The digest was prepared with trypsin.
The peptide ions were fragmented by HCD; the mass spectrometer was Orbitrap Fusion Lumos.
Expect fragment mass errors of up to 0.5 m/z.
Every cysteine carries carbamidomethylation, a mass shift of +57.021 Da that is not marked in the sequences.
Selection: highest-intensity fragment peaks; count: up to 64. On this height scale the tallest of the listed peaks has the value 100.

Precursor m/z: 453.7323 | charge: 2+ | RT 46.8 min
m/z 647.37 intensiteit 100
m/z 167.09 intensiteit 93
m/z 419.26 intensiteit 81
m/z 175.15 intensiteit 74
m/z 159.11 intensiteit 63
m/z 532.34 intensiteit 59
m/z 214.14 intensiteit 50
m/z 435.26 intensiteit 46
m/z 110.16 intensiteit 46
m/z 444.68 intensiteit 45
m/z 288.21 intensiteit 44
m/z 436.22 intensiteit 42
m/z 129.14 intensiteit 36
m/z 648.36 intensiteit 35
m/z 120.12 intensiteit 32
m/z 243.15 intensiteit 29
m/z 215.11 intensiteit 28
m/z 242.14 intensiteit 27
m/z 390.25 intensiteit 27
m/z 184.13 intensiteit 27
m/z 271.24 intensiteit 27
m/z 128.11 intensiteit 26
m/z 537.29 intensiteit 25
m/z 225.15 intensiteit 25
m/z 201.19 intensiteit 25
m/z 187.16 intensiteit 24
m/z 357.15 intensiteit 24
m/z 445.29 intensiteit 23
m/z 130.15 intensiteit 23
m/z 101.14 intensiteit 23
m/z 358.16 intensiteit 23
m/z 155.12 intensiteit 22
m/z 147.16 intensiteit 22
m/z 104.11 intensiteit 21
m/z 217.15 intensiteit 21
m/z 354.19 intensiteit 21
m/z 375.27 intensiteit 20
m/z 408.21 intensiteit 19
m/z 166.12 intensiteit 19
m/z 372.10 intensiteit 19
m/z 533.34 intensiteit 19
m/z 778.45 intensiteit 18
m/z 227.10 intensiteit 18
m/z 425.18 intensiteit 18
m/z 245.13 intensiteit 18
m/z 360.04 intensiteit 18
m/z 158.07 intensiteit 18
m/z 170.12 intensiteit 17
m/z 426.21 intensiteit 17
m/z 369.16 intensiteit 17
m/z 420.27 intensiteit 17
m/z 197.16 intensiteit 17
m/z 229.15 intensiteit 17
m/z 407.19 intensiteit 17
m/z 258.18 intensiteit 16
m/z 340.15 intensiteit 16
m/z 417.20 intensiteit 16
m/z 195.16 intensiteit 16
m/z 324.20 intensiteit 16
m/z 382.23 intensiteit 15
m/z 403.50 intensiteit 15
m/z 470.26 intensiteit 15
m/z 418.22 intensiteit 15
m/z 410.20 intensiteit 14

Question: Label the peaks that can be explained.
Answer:
ion	m/z
a1+	101.14
immonium M	104.11
y1-NH3+	158.07
y1+	175.15
b2-H2O+	242.14
b2-NH3+	243.15
y2-NH3+	271.24
y2+	288.21
y5++	324.20
b3-H2O+	357.15
b3+	375.27
y3+	419.26
y3+ 13C	420.27
parent-H2O++	444.68
b4-H2O+	470.26
y4+	532.34
y4+ 13C	533.34
y5+	647.37
y5+ 13C	648.36
y6+	778.45

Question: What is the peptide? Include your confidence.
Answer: QMDLMLR
Conf.: secure